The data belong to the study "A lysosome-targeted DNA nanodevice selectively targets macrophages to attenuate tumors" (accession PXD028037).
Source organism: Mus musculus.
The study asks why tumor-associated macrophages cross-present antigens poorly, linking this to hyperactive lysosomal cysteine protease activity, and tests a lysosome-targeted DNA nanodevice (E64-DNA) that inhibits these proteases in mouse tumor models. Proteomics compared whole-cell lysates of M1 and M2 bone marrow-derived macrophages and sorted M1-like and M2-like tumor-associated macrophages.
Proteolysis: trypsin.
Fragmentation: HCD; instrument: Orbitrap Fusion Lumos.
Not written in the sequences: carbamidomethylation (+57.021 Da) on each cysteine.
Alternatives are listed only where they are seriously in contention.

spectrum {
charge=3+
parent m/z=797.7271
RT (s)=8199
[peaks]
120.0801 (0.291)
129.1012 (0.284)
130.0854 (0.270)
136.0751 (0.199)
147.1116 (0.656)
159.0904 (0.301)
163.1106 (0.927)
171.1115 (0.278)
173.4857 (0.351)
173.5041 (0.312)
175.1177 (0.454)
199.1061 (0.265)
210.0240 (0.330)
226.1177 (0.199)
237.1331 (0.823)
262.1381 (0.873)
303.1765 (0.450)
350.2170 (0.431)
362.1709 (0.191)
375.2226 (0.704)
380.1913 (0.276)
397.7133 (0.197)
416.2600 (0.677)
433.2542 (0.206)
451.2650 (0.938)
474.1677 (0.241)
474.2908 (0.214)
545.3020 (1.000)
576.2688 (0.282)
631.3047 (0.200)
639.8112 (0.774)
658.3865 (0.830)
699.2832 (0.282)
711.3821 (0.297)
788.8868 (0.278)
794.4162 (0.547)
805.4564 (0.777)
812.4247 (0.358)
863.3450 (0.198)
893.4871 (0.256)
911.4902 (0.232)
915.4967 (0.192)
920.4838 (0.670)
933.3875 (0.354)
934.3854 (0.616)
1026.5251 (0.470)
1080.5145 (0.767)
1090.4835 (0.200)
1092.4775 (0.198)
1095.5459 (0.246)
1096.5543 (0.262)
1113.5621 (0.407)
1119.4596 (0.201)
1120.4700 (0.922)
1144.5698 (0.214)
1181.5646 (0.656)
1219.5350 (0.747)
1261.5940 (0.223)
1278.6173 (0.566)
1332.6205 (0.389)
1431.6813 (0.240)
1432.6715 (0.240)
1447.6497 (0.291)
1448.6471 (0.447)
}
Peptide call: VHLTPYTVDSPTCDFLELQR [high, 99%]
Mods: only the fixed ones | Formula: C106H163N27O34S | Mass error: +0.8 ppm | Explained intensity: 57% | Bond coverage: 17 of 19 | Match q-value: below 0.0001 | Protein match: Cell cycle and apoptosis regulator protein 2 (Ccar2, Q8VDP4) | Organism: Mus musculus | Residues the ladder does not order: V1-H2, P5-Y6
Fragment annotation: y1 = 175.1177; y2 = 303.1765; y3 = 416.2600; y4 = 545.3020; y5 = 658.3865; y6 = 805.4564; y7 = 920.4838; y8 = 1080.5145; y9 = 1181.5646; y10 = 1278.6173; y10++ = 639.8112; b2 = 237.1331; b3 = 350.2170; b4 = 451.2650; b6 = 711.3821; b7 = 812.4247; b8 = 911.4902; b9 = 1026.5251; b10 = 1113.5621; y10-NH3 = 1261.5940; y10-NH3++ = 631.3047; b4-H2O = 433.2542; b7-H2O = 794.4162; b7-H2O++ = 397.7133; b8-H2O = 893.4871; b10-H2O = 1095.5459; int. TP-CO = 171.1115; int. TP = 199.1061; int. TPY = 362.1709; int. PTCD = 474.1677; int. PYTVD = 576.2688; imm F = 120.0801; imm Y = 136.0751; b10-H2O iso1 = 1096.5543